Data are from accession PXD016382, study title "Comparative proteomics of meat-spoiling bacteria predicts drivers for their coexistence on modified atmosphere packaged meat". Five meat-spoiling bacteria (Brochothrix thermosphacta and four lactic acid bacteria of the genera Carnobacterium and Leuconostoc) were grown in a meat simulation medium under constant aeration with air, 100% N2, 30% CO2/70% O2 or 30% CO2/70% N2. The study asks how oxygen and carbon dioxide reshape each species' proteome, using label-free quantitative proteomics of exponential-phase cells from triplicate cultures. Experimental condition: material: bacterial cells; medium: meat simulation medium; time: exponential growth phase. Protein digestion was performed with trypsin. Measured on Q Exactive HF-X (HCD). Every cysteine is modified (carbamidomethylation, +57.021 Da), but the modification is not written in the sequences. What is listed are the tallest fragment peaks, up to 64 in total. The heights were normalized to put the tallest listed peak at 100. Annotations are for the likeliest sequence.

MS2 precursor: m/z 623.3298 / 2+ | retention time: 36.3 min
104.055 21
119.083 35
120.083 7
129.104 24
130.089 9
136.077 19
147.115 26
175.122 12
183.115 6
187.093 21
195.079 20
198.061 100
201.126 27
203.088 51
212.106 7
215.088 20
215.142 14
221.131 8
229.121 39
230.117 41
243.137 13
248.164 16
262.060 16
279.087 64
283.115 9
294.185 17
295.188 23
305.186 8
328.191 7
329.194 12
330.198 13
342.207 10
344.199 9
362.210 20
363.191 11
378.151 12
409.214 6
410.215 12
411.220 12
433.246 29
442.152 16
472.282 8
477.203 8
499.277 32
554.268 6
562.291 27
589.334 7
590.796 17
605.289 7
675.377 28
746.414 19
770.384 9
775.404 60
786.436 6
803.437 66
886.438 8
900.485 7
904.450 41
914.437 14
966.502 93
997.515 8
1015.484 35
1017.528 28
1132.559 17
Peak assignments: {"y1-H2O": 129.10, "y1-NH3": 130.09, "y1": 147.12, "a2": 201.13, "b2": 229.12, "y2": 248.16, "b3": 342.21, "y5": 589.33, "y7": 775.40, "y8-H2O": 886.44, "y8": 904.45, "y9": 1017.53, "y10": 1132.56}
Best candidate: IDIEGEQNVTK, 0.98
Formula: C52H88N14O21
Precursor error: +16.2 ppm
Intensity explained: 22%
Backbone bonds with an ion: 7 of 10
Protein: Response regulator transcription factor (RAK27_06570, A0AAW9K3N5)
Observed mass: 1244.645 Da
Stretches of unproven order: G5-E6, Q7-V9
Probably co-isolated: M[Oxidation]MYGAIEAGGTK, charge 2, m/z 622.80; its peaks: b2 279.09, y3 305.19, y4 362.21, y5 433.25, b3 442.15, y6 562.29, y7 675.38, y8 746.41, y9 803.44, y10 966.50